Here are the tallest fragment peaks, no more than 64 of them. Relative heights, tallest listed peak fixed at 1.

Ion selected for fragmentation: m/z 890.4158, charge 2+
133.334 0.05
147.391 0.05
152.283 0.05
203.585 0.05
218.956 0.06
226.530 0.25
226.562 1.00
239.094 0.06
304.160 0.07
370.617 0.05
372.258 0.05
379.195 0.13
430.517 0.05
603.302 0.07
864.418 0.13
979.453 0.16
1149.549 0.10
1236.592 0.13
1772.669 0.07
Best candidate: (pyro)-QAITM(ox)SGLDFNGIEER
Confidence: good, 90%
Chemical formula: C75H118N20O28S | Calculated monoisotopic mass: 1778.8145 Da | Precursor mass error: +1.4 ppm | Intensity explained: 30% | Bond coverage: 6 of 15 | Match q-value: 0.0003 | Protein's organism: Fervidobacterium pennivorans | Order not shown by the fragments: Q1-M5, G7-L8, F10-N11, G12-E14, E15-R16
Matched peaks: 304.16 -> y2, 603.30 -> y5, 864.42 -> y7, 979.45 -> y8, 1149.55 -> y10, 1236.59 -> y11, 379.20 -> b4-H2O

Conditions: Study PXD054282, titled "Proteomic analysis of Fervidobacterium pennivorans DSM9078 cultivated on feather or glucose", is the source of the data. The sample is from Fervidobacterium pennivorans DSM 9078. Recorded for this sample: strain: DSM 9078; genome: CP003260. The enzyme used for digestion was trypsin. Data acquired on Orbitrap Exploris 480.